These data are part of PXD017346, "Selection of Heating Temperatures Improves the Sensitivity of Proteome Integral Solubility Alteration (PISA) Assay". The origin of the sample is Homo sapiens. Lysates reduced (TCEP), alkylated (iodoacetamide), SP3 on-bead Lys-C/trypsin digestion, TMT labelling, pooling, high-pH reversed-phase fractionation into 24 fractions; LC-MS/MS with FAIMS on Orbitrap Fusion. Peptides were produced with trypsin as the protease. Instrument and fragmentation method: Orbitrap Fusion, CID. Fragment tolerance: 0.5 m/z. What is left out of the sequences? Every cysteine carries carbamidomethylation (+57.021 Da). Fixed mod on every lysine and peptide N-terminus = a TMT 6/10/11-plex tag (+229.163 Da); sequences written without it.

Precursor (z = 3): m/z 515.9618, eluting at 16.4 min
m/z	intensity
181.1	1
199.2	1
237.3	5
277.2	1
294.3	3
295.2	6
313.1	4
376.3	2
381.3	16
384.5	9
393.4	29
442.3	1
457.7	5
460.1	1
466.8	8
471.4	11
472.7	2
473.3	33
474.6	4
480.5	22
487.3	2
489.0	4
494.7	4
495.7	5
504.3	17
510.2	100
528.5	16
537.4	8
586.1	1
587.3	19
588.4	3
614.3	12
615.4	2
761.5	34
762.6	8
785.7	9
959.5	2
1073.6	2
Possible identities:
1) DGIVM(ox)PTNPK, 99%
Modified residues: oxidation on M5 | Precursor error: -0.2 ppm | Explained intensity: 85% | Cleavages seen: 5 of 9 | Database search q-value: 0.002 | Source protein: Junctional adhesion molecule A (F11R, Q9Y624) | Neutral mass: 1544.864 Da | Residues whose order the peaks leave open: D1-V4, P6-T7
Fragment matches:
181.1	1	unknown
199.2	1	unknown
237.3	5	y2^2
277.2	1	unknown
294.3	3	y3^2
295.2	6	unknown
313.1	4	unknown
376.3	2	y1
381.3	16	b5^2
384.5	9	y5-H2O^2 or y5-NH3^2
393.4	29	y5^2
442.3	1	unknown
457.7	5	y6-H2O^2
460.1	1	unknown
466.8	8	y6^2
471.4	11	b7-H2O^2
472.7	2	unknown
473.3	33	y2
474.6	4	unknown
480.5	22	b7^2
487.3	2	a3
489.0	4	unknown
494.7	4	unknown
495.7	5	unknown
504.3	17	unknown
510.2	100	parent-H2O^3
528.5	16	b8-H2O^2
537.4	8	b8^2
586.1	1	unknown
587.3	19	y3
588.4	3	y3 iso1
614.3	12	b4
615.4	2	b4 iso1
761.5	34	b5
762.6	8	b5 iso1
785.7	9	unknown
959.5	2	b7
1073.6	2	b8